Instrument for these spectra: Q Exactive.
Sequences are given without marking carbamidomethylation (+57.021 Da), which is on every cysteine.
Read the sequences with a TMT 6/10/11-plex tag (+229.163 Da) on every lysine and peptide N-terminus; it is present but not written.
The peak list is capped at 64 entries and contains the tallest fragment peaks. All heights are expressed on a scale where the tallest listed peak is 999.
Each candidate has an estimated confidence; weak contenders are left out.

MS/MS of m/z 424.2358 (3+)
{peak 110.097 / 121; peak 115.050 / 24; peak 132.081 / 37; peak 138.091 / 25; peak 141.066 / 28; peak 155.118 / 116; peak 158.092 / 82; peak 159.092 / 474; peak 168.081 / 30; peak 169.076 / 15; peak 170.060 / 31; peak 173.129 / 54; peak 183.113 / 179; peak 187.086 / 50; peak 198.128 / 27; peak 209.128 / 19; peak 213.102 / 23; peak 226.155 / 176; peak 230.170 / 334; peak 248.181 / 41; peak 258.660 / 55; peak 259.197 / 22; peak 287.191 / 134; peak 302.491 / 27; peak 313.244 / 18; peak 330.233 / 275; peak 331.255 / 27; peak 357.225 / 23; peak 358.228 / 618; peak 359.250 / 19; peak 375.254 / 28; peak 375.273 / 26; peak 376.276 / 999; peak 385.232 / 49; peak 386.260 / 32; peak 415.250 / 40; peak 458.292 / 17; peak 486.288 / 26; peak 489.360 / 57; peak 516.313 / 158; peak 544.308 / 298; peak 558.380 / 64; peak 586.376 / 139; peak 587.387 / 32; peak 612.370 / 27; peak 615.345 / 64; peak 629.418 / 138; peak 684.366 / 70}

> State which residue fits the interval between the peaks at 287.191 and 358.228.
Taking the difference yields 71.037, in agreement with alanine (A), residue mass 71.037.

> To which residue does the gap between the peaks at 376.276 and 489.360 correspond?
Observed 113.084, residue mass 113.084, matched to leucine or isoleucine (L/I).

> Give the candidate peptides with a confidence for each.
GAWAS(ph)LK - very high, 99%

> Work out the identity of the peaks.
159.092 is imm. W, 230.170 is intact tag, 259.197 is a1, 287.191 is b1, 330.233 is a2, 358.228 is b2, 359.250 is y1-NH3, 376.276 is y1, 489.360 is y2, 516.313 is a3, 544.308 is b3, 558.380 is y3-H3PO4, 615.345 is b4, 629.418 is y4-H3PO4, 684.366 is b5-H3PO4

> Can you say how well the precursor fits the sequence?
The m/z should be 424.2369 in theory, so the error is -2.6 ppm.

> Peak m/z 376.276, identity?
You are looking at y1 at m/z 376.276, which corresponds to the last residue (K), charge 1+.

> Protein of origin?
A-kinase anchor protein 5 (AKAP5, P24588), residues 77 to 83.